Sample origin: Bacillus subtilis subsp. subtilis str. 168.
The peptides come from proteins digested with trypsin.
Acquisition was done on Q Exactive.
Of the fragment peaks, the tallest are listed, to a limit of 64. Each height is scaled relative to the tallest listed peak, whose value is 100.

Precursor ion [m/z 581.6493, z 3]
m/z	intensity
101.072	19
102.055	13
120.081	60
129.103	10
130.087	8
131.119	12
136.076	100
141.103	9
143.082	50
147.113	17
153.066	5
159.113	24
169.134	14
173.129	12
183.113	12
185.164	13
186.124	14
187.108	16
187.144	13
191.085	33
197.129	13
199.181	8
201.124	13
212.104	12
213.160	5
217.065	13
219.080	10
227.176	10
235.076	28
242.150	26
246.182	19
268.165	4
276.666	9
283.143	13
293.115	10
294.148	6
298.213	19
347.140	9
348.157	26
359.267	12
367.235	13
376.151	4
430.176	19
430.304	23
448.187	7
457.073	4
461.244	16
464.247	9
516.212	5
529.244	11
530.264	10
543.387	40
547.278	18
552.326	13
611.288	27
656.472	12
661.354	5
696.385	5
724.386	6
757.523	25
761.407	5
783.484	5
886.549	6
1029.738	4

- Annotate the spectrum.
  101.072 = immonium Q | 102.055 = immonium E | 120.081 = immonium F | 129.103 = y1-H2O+ | 130.087 = y1-NH3+ | 136.076 = immonium Y | 147.113 = y1+ | 173.129 = internal TV-CO | 183.113 = internal TV-H2O | 185.164 = internal LV-CO | 191.085 = a2+ | 199.181 = internal LL-CO | 201.124 = internal TV | 213.160 = internal LV | 219.080 = b2+ | 227.176 = internal LL | 246.182 = y2+ | 293.115 = internal YE | 298.213 = internal LLA | 347.140 = b3+ | 359.267 = y3+ | 430.176 = b4-H2O+ | 430.304 = y4+ | 448.187 = b4+ | 529.244 = b5-H2O+ | 543.387 = y5+ | 656.472 = y6+ | 757.523 = y7+

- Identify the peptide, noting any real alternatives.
  * SMQTVFYETLLALVK - very strong